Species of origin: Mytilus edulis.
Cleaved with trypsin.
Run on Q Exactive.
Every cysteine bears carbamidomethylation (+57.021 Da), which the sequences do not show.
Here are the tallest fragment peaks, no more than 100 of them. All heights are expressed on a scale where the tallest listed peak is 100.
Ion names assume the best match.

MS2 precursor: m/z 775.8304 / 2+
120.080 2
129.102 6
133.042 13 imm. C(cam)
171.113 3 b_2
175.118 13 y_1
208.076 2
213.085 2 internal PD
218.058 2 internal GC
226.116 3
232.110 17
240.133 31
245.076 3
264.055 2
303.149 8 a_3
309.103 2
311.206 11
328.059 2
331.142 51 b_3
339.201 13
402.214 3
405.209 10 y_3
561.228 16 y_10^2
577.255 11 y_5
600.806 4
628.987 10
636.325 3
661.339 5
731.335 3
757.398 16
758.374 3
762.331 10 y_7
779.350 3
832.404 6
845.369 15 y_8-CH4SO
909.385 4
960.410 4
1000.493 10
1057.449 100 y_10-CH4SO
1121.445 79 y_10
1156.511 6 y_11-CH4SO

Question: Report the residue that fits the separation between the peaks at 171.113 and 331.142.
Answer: The observed gap, 160.029, agrees with the residue mass of cysteine (C) with carbamidomethylation, 160.031.

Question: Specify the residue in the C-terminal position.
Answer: Residue: arginine (R).

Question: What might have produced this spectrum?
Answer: IGCVPDM[Oxidation]NAGDTER (confident, 99%)